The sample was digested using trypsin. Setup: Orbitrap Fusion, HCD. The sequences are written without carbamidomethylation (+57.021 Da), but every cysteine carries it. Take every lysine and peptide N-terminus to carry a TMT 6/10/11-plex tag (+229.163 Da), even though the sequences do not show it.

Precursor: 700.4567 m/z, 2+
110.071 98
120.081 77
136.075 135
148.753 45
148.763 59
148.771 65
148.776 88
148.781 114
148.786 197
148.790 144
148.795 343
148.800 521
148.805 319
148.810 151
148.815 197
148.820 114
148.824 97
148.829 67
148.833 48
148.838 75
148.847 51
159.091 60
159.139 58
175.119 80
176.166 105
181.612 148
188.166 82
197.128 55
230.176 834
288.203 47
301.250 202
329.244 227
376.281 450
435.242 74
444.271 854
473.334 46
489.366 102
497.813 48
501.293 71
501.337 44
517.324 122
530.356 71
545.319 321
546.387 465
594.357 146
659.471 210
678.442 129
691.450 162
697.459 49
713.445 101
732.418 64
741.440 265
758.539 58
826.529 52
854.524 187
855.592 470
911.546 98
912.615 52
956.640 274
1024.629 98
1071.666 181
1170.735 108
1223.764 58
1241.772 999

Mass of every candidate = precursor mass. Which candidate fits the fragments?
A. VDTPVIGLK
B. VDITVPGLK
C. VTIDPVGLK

The peptide is VDTPVIGLK (A). Matching the b and y ions to the spectrum gives 15 for A, 10 for B and 8 for C.

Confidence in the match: confident, 99%
Peak identities: int. PV (197.128) | a1 (301.250) | b1 (329.244) | y1 (376.281) | b2 (444.271) | y2 (489.366) | a3 (517.324) | b3 (545.319) | y3 (546.387) | y4 (659.471) | precursor-H2O++ (691.450) | a5 (713.445) | b5 (741.440) | y5 (758.539) | a6 (826.529) | b6 (854.524) | y6 (855.592) | b7 (911.546) | y7 (956.640) | b8 (1024.629) | y8 (1071.666)